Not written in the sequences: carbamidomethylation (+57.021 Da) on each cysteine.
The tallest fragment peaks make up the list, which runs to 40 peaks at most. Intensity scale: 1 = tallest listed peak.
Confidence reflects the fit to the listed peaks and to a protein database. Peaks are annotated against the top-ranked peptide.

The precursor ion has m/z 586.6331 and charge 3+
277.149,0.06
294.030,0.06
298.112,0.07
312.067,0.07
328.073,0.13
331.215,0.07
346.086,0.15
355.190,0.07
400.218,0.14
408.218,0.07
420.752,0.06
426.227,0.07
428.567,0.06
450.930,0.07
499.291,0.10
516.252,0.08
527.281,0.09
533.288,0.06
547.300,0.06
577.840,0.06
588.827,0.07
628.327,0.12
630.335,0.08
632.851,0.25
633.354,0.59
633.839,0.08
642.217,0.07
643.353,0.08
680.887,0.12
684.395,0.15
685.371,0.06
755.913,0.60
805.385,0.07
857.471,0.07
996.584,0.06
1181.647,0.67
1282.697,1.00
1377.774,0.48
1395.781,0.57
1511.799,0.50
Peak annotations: b13+ 1282.697, b12+ 1181.647, b15++ 755.913, b14+ 1395.781, b14-H2O+ 1377.774, b13-H2O++ 632.851, y3-NH3+ 346.086, b4+ 400.218, b6+ 628.327, int. PGLSAT 527.281, b11-NH3++ 547.300
Possible peptides:
1. KAAEDLKPGLSATIDND 55%
2. anything else 45%

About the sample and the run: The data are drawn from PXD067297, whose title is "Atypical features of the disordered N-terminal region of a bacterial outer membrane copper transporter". This sample is of Caulobacter vibrioides NA1000 origin. Conditions of this sample: strain: NA1000; medium: PYE. The proteins underwent trypsin digestion. The experiment used timsTOF Pro as its mass spectrometer.